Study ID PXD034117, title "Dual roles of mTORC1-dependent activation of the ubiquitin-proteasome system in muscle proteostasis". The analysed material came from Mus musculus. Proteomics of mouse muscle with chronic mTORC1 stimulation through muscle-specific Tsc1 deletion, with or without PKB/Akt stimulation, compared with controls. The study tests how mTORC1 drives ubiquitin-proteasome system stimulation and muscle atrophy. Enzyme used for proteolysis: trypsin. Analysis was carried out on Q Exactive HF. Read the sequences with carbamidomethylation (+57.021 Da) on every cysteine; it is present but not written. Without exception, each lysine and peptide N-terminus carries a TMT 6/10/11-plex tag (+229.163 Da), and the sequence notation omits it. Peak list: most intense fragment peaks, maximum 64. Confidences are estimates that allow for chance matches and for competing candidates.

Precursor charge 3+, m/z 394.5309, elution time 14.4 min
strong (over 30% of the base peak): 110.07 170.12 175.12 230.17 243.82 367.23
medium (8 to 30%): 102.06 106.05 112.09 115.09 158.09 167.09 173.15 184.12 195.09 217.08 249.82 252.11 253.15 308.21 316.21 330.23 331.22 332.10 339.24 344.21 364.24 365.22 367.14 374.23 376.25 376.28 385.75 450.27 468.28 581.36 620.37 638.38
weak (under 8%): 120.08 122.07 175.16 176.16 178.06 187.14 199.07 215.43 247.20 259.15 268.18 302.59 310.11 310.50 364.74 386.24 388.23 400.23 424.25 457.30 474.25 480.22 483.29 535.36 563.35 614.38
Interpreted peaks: y1 +S (106.05), b1 +H (367.23), b1^2 (184.12), b2 +T (468.28), b3 +L (581.36), b4 +G (638.38), b5^2 +H (388.23), b7^2 +GD (474.25), y2-H2O (217.08), b2-H2O (450.27), b3-H2O (563.35), b4-H2O (620.37), a1 (339.24), internal GHG (252.11), internal HGD (310.11), internal GHGD (367.14), imm E (102.06), imm H (110.07), tag ion (230.17)
Proposed peptide: HTLGHGDES (very high)
Modifications: only the fixed ones | Molecular formula: C46[13C]4H77N14[15N]O18 | Explained intensity: 45% | Cleavages seen: 7 of 8 | Order not shown by the fragments: G6-D7